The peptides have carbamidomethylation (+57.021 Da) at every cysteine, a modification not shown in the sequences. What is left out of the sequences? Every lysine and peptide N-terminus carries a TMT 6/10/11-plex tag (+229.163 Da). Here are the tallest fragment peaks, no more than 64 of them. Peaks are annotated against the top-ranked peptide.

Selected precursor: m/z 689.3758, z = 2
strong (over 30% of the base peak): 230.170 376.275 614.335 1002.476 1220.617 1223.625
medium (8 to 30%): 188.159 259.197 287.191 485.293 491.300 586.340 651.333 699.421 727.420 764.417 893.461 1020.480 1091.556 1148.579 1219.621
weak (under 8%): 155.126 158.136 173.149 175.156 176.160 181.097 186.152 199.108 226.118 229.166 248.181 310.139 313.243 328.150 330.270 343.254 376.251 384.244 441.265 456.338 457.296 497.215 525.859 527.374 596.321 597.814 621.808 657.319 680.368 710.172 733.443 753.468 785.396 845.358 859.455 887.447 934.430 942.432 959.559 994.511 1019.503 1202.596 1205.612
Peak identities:
m/z 181.097: int PT-H2O
m/z 199.108: int PT
m/z 230.170: whole tag
m/z 259.197: a1
m/z 287.191: b1
m/z 310.139: int PTE-H2O
m/z 328.150: int PTE
m/z 376.275: y1
m/z 384.244: b2
m/z 457.296: a3
m/z 485.293: b3
m/z 491.300: y2
m/z 586.340: a4
m/z 596.321: b4-H2O
m/z 614.335: b4
m/z 651.333: y3
m/z 680.368: precursor-H2O(2+)
m/z 699.421: a5
m/z 727.420: b5
m/z 764.417: y4
m/z 859.455: a6
m/z 887.447: b6
m/z 893.461: y5
m/z 994.511: y6
m/z 1002.476: b7
m/z 1091.556: y7
Candidate: GPTEICDK - 99%
Monoisotopic mass: 1376.7375 Da
From protein: UPF0729 protein C18orf32 (C18orf32, Q8TCD1)
Protein's organism: Homo sapiens
Residues the ladder does not order: none

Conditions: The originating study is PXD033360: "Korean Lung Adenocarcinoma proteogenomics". The sample originates from Homo sapiens. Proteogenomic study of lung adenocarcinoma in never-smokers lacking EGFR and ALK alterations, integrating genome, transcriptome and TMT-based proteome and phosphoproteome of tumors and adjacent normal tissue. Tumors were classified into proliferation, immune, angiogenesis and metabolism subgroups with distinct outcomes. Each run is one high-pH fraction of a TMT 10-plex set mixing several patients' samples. Digestion was done with trypsin. Spectra were acquired by HCD fragmentation; the instrument was Q Exactive.